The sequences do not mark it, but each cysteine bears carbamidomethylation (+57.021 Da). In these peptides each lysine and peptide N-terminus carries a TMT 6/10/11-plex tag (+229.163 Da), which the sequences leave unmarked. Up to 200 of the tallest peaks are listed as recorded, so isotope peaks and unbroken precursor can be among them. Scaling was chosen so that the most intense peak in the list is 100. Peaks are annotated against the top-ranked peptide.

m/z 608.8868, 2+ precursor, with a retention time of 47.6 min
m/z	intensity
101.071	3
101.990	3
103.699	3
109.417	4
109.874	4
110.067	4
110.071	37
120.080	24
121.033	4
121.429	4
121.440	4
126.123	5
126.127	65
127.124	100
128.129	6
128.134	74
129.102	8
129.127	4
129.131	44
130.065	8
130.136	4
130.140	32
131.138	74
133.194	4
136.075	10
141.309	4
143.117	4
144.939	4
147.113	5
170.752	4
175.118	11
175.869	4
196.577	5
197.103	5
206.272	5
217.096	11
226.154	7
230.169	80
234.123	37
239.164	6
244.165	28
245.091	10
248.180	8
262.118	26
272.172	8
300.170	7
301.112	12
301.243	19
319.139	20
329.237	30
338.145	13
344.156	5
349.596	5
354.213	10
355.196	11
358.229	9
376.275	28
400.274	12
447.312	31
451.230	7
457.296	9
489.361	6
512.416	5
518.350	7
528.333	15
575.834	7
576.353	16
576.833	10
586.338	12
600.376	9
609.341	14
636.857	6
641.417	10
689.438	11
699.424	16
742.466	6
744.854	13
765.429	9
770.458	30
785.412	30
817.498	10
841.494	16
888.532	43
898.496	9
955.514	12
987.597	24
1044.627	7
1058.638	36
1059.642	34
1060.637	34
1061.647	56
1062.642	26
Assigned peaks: y(1) +K 376.28, y(2) +A 447.31, y(3) +E 576.35, y(4) +L 689.44, y(5) +Q 817.50, y(6) +A 888.53, b(1) +V 329.24, b(2) +A 400.27, b(3) +Q 528.33, b(4) +L 641.42, b(5) +E 770.46, b(6) +A 841.49, a(1) 301.24, a(5) 742.47, precursor-NH3++ 600.38, imm. Q 101.07, tag ion 230.17, reporter 126.12, reporter 126.13, reporter 127.12, reporter 128.13, reporter 128.13, reporter 129.13, reporter 129.13, reporter 130.14, reporter 130.14, reporter 131.14
Proposed peptide: VAQLEAK 0.99
Modified residues: only the fixed ones | Calculated monoisotopic mass: 1215.7593 Da | Matched intensity: 50% | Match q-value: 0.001 | From protein: Fibrinogen C-terminal domain-containing protein (FGG, A0ABI7YZQ5) | Location: 154-160 | Observed mass: 1215.759 Da

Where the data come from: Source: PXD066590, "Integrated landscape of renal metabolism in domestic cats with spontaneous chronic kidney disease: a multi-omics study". Material from Felis catus was analysed. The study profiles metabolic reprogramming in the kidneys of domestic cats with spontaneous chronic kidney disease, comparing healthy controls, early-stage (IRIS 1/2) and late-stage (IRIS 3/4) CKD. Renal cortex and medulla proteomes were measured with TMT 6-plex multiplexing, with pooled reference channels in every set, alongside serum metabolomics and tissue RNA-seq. Conditions of this sample: material: kidney cortex. Proteolytic enzyme: trypsin. Instrument used: Orbitrap Fusion Lumos.